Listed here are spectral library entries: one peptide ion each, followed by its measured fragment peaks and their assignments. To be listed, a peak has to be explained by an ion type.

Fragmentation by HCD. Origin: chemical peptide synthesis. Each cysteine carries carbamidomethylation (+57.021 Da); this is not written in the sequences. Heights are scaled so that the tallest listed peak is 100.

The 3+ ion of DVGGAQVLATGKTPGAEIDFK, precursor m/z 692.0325
120.081 [3] [imm(F)]
129.066 [2] [internal-GA]
129.102 [13] [y1-18]
130.086 [3] [y1-17]
147.113 [6] [y1]
185.129 [2] [internal-LA]
185.165 [2] [internal-VL-28]
186.088 [6] [internal-GGA]
186.124 [4] [internal-GK]
187.108 [100] [a2]
199.108 [1] [internal-TP]
200.103 [6] [internal-AQ]
200.138 [3] [internal-QV-28]
213.160 [2] [internal-VL]
215.103 [11] [b2]
226.119 [2] [internal-PGA]
228.134 [3] [internal-QV]
257.125 [4] [internal-GAQ]
272.124 [2] [b3]
276.172 [1] [y2-18]
285.156 [2] [internal-VGGA]
287.172 [3] [internal-TGK]
294.181 [16] [y2]
299.172 [3] [internal-AQV]
314.146 [10] [internal-GGAQ]
327.166 [1] [internal-TPGA]
329.146 [3] [b4]
341.221 [1] [internal-QVL]
355.162 [5] [internal-PGAE]
356.191 [1] [internal-GAQV]
358.209 [1] [internal-ATGK]
372.188 [1] [a5]
388.222 [2] [internal-TGKT]
400.182 [2] [b5]
409.208 [6] [y3]
438.728 [1] [y8^2]
468.246 [3] [internal-PGAEI]
522.293 [4] [y4]
583.272 [8] [internal-PGAEID]
651.337 [2] [y5]
667.853 [2] [y13^2]
722.373 [1] [y6]
724.392 [2] [y14^2]
779.394 [3] [y7]
858.440 [2] [y8-18]
876.447 [20] [y8]
930.499 [2] [y19^2]
959.488 [1] [y9-18]
977.496 [6] [y9]
1105.583 [1] [y10]
1162.613 [4] [y11]
1263.656 [3] [y12]
1334.695 [4] [y13]
1447.778 [3] [y14]
Conf.: secure

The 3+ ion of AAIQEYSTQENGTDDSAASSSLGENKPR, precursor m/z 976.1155
101.071 [22] [imm(Q)]
115.087 [13] [a2]
136.076 [28] [imm(Y)]
143.081 [20] [b2]
157.134 [13] [internal-AI-28]
159.076 [9] [internal-GT]
175.119 [17] [y1]
185.128 [9] [internal-AI]
212.103 [11] [internal-TQ-18]
223.108 [5] [internal-YS-28]
230.113 [34] [internal-TQ]
240.098 [19] [internal-QE-18]
242.150 [59] [internal-IQ]
243.145 [8] [internal-NK]
244.092 [6] [internal-EN]
251.101 [5] [internal-YS]
255.145 [7] [y2-17]
256.165 [29] [b3]
258.108 [64] [internal-QE]
265.118 [6] [internal-EY-28]
272.172 [86] [y2]
293.113 [6] [internal-EY]
313.186 [7] [internal-AIQ]
359.156 [8] [internal-TQE]
367.199 [5] [b4-17]
371.194 [18] [internal-IQE]
384.222 [12] [b4]
389.130 [6] [internal-GTDD]
400.268 [16] [y3]
403.161 [7] [internal-QEY-18]
421.171 [15] [internal-QEY]
446.187 [7] [internal-STQE]
497.282 [8] [y4-17]
513.269 [16] [b5]
514.312 [36] [y4]
537.781 [7] [y10^2]
643.352 [20] [y5]
683.349 [7] [y6-17]
700.374 [78] [y6]
813.455 [31] [y7]
846.394 [9] [y17^2]
900.493 [51] [y8]
987.522 [53] [y9]
1023.464 [12] [y20-17^2]
1057.538 [9] [y10-17]
1074.553 [100] [y10]
1127.573 [7] [y11-18]
1128.572 [8] [y11-17]
1145.591 [76] [y11]
1216.629 [32] [y12]
1286.644 [5] [y13-17]
1303.662 [50] [y13]
1401.654 [5] [y14-17]
1418.696 [21] [y14]
1533.710 [23] [y15]
1634.754 [6] [y16]
1691.790 [17] [y17]
Conf.: secure

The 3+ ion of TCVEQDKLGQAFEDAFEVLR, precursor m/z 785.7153
120.081 [10] [imm(F)]
175.119 [10] [y1]
191.119 [3] [internal-AF-28]
219.112 [4] [internal-AF]
234.091 [15] [a2]
262.086 [83] [b2]
277.118 [5] [internal-FE]
288.203 [7] [y2]
361.154 [23] [b3]
372.186 [3] [internal-QDK]
387.271 [12] [y3]
490.194 [15] [b4]
516.316 [14] [y4]
563.287 [9] [y9^2]
571.768 [5] [b10-17^2]
580.273 [7] [b10^2]
606.788 [8] [b11-18^2]
607.285 [9] [b11-17^2]
615.792 [25] [b11^2]
618.258 [4] [b5]
663.384 [25] [y5]
680.315 [5] [b12-18^2]
689.329 [11] [b12^2]
733.282 [8] [b6]
734.422 [26] [y6]
753.852 [4] [b13^2]
754.358 [6] [b13^2 isotope]
779.721 [16] [parent-18^3]
811.360 [6] [b14^2]
846.874 [5] [b15^2]
849.446 [48] [y7]
869.446 [20] [y15^2]
924.468 [6] [y16-18^2]
924.956 [11] [y16-17^2]
933.472 [23] [y16^2]
960.479 [6] [y8-18]
974.466 [8] [b8]
978.488 [55] [y8]
988.996 [14] [y17-18^2]
989.487 [20] [y17-17^2]
997.995 [64] [y17^2]
1031.482 [6] [b9]
1038.525 [5] [y18-18^2]
1039.018 [10] [y18-17^2]
1047.530 [100] [y18^2]
1125.557 [39] [y9]
1127.547 [8] [y19^2]
1159.539 [9] [b10]
1196.599 [25] [y10]
1230.584 [10] [b11]
1324.635 [4] [y11]
1377.628 [3] [b12]
1381.673 [12] [y12]
1494.774 [3] [y13]
Conf.: secure

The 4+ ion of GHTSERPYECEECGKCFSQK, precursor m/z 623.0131
102.055 [4] [imm(E)]
110.071 [18] [imm(H)]
120.081 [11] [imm(F)]
129.102 [69] [y1-18]
130.086 [21] [y1-17]
133.043 [23] [imm(C(cam))]
147.113 [24] [y1]
167.093 [38] [a2]
186.124 [11] [internal-GK]
189.086 [3] [internal-TS]
195.088 [100] [b2]
216.098 [4] [internal-SQ]
239.114 [3] [internal-HT]
257.161 [5] [y2-18]
258.144 [11] [y2-17]
272.071 [3] [internal-EC-18]
275.172 [3] [y2]
278.126 [6] [b3-18]
280.110 [11] [internal-CF-28]
290.081 [5] [internal-EC]
296.136 [14] [b3]
308.107 [7] [internal-CF]
346.155 [5] [internal-CGK]
362.204 [13] [y3]
395.140 [5] [internal-CFS]
419.122 [4] [internal-ECE]
427.715 [3] [y7^2]
474.231 [7] [internal-TSER]
507.728 [6] [y8^2]
509.277 [8] [y4]
520.233 [5] [b9-18^2]
529.241 [6] [b9^2]
563.247 [4] [y9-18^2]
600.246 [7] [b10-18^2]
609.255 [8] [b10^2]
618.759 [11] [parent-17^4]
619.010 [12] [parent-17^4 isotope]
651.284 [4] [b6-17]
652.281 [5] [y5-17]
664.771 [6] [b11-18^2]
669.302 [25] [y5]
673.781 [3] [b11^2]
729.290 [9] [b12-18^2]
738.292 [7] [b12^2]
765.653 [8] [y18^3]
809.318 [5] [b13-18^2]
836.396 [3] [y7-18]
837.391 [3] [y7-17]
837.827 [4] [b14-18^2]
846.835 [5] [b14^2]
854.422 [10] [y7]
997.417 [3] [y8-17]
1014.456 [8] [y8]
1143.492 [4] [y9]
Conf.: secure